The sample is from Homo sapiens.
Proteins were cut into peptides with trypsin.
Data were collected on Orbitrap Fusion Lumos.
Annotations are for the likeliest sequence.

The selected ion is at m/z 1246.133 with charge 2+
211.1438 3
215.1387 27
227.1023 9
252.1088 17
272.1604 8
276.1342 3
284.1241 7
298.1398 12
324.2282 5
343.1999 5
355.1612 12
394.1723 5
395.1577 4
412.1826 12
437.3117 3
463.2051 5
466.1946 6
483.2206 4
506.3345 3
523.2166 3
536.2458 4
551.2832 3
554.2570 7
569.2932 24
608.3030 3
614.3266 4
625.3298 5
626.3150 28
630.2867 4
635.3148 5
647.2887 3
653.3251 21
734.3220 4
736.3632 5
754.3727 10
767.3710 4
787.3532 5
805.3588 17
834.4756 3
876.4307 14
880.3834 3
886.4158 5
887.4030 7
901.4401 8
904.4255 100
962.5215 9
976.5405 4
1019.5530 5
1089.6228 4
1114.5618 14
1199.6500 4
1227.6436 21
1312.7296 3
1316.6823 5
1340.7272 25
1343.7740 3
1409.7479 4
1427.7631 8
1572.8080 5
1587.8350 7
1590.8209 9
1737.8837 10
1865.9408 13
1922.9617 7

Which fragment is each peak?
y2 +PV at 215.14; y3 +G at 272.16; y4 +A at 343.20; y6 +PE at 569.29; y7 +G at 626.32; y8 +Q at 754.37; y9 +F at 901.44; y15 at 1587.84; b2 +HN at 252.11; b5 +PGG at 463.21; b7 +PS at 647.29; b8 +S at 734.32; b9 +A at 805.36; b10 +V at 904.43; b12 +PL at 1114.56; b13 +L at 1227.64; b13 2+ at 614.33; b14 +L at 1340.73; b15 +S at 1427.76; b16 +Y at 1590.82; b17 +F at 1737.88; b18 +Q at 1865.94; b19 +G at 1922.96; y6-H2O at 551.28; y7-H2O at 608.30; y8-H2O at 736.36; b9-H2O at 787.35; b10-H2O at 886.42; b10-NH3 at 887.40; b15-H2O at 1409.75; b16-H2O at 1572.81; a10 at 876.43; a13 at 1199.65; a14 at 1312.73; int. PL at 211.14; int. PE at 227.10; int. FQ at 276.13; int. GPE at 284.12; int. PEA at 298.14; int. PLL at 324.23; int. GPEA at 355.16; int. QGPE at 412.18; int. PLLL at 437.31; int. PGGPSS at 483.22

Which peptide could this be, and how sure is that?
HNPGGPSSAVPLLLSYFQGPEAGPV, probability 0.99

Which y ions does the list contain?
y2, y3, y4, y6, y7, y8, y9 and y15.

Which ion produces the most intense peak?
m/z: 904.4255 | Ion: b10 | Description: the first 10 residues (HNPGGPSSAV), charge 1+

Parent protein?
Retinol-binding protein 3 (RBP3, P10745), residues 480 to 504.